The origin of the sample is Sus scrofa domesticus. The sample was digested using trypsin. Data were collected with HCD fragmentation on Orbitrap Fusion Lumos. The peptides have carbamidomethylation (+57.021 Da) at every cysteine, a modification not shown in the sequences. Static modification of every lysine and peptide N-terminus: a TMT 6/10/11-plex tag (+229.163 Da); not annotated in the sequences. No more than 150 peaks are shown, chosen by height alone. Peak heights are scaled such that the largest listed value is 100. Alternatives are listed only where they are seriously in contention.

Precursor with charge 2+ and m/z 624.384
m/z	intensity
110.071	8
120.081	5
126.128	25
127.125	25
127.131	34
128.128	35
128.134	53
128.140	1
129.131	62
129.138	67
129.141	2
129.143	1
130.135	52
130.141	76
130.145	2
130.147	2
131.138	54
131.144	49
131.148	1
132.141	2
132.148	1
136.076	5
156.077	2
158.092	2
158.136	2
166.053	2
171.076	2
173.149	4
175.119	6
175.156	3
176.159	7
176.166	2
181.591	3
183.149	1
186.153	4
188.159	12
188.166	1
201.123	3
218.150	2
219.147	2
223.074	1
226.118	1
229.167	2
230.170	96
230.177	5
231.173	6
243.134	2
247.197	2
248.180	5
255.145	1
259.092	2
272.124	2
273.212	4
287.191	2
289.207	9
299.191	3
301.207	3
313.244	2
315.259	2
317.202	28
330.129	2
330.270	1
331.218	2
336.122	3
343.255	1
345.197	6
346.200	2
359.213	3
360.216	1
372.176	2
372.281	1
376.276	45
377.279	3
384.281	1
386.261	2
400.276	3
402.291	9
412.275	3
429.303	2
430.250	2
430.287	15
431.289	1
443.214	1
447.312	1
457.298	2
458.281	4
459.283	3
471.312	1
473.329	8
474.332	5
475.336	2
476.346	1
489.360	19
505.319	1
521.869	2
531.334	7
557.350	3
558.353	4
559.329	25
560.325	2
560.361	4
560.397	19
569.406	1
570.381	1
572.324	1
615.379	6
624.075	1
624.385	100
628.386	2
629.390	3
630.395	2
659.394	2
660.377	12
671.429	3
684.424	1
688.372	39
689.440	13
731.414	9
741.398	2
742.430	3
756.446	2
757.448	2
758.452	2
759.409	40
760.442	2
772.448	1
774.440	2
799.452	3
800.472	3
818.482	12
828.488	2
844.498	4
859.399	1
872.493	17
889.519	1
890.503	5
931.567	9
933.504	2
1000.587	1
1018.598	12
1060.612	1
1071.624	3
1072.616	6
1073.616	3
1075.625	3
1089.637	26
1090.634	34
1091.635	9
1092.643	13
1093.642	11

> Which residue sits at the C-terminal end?
That is lysine (K).

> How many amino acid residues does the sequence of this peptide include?
7 amino acid residues.

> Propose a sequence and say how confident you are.
SLEEALK
How sure: 99%
Alternatives: none

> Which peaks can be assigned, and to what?
reporter (126.13), reporter (127.13), reporter (127.13), reporter (128.13), reporter (128.13), reporter (128.14), reporter (129.13), reporter (129.14), reporter (129.14), reporter (129.14), reporter (130.14), reporter (130.14), reporter (130.15), reporter (130.15), reporter (131.14), reporter (131.14), reporter (131.15), reporter M+1 (132.14), reporter M+1 (132.15), tag ion (230.17), tag ion M+1 (231.17), internal LE (243.13), internal EE (259.09), a1+ (289.21), b1+ (317.20), internal EEA (330.13), internal LEE (372.18), y1+ (376.28), y1+ M+1 (377.28), a2+ (402.29), b2-H2O+ (412.28), b2+ (430.29), b2+ M+1 (431.29), internal LEEA (443.21), y2+ (489.36), a3+ (531.33), b3+ (559.33), y3+ (560.40), precursor-H2O++ (615.38), precursor++ (624.39), a4+ (660.38), y4-H2O+ (671.43), b4+ (688.37), y4+ (689.44), a5+ (731.41), b5-H2O+ (741.40), b5+ (759.41), y5-H2O+ (800.47), y5+ (818.48), a6+ (844.50), b6+ (872.49), y6+ (931.57)

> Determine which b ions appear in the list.
b1, b2, b3, b4, b5 and b6.